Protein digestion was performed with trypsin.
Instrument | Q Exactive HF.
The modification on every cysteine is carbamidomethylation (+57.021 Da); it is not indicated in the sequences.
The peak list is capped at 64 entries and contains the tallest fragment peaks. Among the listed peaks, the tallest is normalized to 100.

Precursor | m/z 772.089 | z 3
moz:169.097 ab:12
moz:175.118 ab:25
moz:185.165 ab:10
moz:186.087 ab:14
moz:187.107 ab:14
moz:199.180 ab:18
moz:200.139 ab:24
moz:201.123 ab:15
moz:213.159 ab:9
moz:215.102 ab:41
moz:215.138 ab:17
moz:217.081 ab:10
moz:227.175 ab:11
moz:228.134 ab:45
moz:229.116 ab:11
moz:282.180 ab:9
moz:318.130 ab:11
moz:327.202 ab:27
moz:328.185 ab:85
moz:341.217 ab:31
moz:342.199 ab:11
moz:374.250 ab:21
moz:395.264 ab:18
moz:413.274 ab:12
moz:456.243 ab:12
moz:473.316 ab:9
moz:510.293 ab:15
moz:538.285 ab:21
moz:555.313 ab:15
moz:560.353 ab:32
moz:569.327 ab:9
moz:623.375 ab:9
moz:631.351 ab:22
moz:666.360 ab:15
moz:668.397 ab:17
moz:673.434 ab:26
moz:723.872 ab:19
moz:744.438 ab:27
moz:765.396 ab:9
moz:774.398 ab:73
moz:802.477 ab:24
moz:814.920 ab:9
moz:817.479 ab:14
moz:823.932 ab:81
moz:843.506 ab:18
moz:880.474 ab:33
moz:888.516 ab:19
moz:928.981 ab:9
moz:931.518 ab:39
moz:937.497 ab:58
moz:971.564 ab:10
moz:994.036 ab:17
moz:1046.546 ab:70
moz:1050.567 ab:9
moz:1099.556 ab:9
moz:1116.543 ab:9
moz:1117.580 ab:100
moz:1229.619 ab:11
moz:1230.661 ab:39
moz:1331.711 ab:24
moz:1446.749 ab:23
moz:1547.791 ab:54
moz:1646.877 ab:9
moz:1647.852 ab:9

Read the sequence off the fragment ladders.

The precursor has m/z 772.089 and charge 3+, which gives a neutral mass of 2313.245 Da.

For the y series, read from the C-terminus and start from water plus a proton (19.018):
y1 175.118: +156.100 = R
y3 374.250: +199.132 = a gap consistent with A + K
y4 473.316: +99.066 = V
y5 560.353: +87.037 = S
y6 673.434: +113.081 = L/I
y7 802.477: +129.043 = E
y8 931.518: +129.041 = E
y9 1046.546: +115.028 = D
y10 1117.580: +71.034 = A
y11 1230.661: +113.081 = L/I
y12 1331.711: +101.050 = T
y13 1446.749: +115.038 = D
y14 1547.791: +101.042 = T
The gap from the last y ion to the whole peptide (MH+) is 766.46, which corresponds to a gap of unknown composition

Start at 1.007 (a proton) and follow the b series from the N-terminus:
b2 215.102: +214.095 = a gap consistent with D + V
b3 328.185: +113.083 = L/I
b5 555.313: +227.128 = a gap consistent with A + R, or L/I + N, or Q + V
b6 668.397: +113.084 = L/I

Given the precursor mass, the b ion at 668.397 and the y ion at 1547.791 break bonds that are 99.07 apart: V

From these steps alone: <gap 214.095>L<gap 227.128>LVTDTLADEELSV<gap 199.132>R. Each L may be isoleucine.

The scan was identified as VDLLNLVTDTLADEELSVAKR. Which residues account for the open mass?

- VD: calculated 214.095, observed 214.095
- LN: calculated 227.127, observed 227.128
- AK: calculated 199.132, observed 199.132
The whole peptide comes to 2313.243 Da, against 2313.245 measured.

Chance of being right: 0.99
Peak assignments:
* 175.118 = y1
* 374.250 = y3
* 473.316 = y4
* 560.353 = y5
* 673.434 = y6
* 802.477 = y7
* 931.518 = y8
* 1046.546 = y9
* 1117.580 = y10
* 1230.661 = y11
* 1331.711 = y12
* 666.360 = y12++
* 1446.749 = y13
* 723.872 = y13++
* 1547.791 = y14
* 774.398 = y14++
* 823.932 = y15++
* 880.474 = y16++
* 937.497 = y17++
* 994.036 = y18++
* 215.102 = b2
* 328.185 = b3
* 555.313 = b5
* 668.397 = b6
* 765.396 = y14-H2O++
* 814.920 = y15-H2O++
* 928.981 = y17-NH3++
* 538.285 = b5-NH3
* 187.107 = a2
* 185.165 = internal LV-CO
* 199.180 = internal LL-CO
* 200.139 = internal AK
* 201.123 = internal VT
* 213.159 = internal LV
* 215.138 = internal TL
* 217.081 = internal TD
* 227.175 = internal LL
* 228.134 = internal LN
* 229.116 = internal DL
* 318.130 = internal TDT
* 327.202 = internal NLV
* 341.217 = internal LLN
* 342.199 = internal DLL
* 456.243 = internal DLLN
Probably co-isolated: ELIYPHYAEILQVLSNAIAR (3+), giving y6 631.351, y7 744.438, y8 843.506, y9 971.564, b10 1229.619